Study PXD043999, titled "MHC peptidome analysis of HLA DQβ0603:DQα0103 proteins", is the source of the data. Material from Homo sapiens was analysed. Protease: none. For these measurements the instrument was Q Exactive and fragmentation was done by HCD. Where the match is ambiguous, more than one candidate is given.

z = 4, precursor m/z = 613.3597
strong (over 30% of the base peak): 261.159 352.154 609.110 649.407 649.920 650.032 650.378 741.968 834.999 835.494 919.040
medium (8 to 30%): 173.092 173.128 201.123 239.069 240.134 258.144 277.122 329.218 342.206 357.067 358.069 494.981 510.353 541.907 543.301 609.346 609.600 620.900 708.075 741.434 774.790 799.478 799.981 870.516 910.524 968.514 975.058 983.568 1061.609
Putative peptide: KTVGVEPAADGKGVVVVIKRRSGQ 90%
Modified residues: none | Calculated monoisotopic mass: 2449.4129 Da | Error: -1.3 ppm | Explained intensity: 63% | Bond coverage: 10 of 23 | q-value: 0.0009 | Stretches of unproven order: T2-V3, G4-V5, G11-K12, V14-Q24
Fragment matches:
* 173.128 = int TV-28
* 201.123 = int TV
* 240.134 = int PAA
* 258.144 = int TVG
* 329.218 = b3
* 494.981 = y14(3+)
* 609.110 = precursor-17(4+)
* 620.900 = y11(2+)
* 649.407 = y12(2+)
* 708.075 = y21(3+)
* 741.968 = y14(2+)
* 774.790 = y23(3+)
* 799.478 = y15(2+)
* 799.981 = y15(2+)+i
* 834.999 = y16(2+)
* 835.494 = y16(2+)+i
* 870.516 = y17(2+)
* 910.524 = y18-17(2+)
* 919.040 = y18(2+)
* 968.514 = b10
* 975.058 = y19-17(2+)
* 983.568 = y19(2+)
* 1061.609 = y21(2+)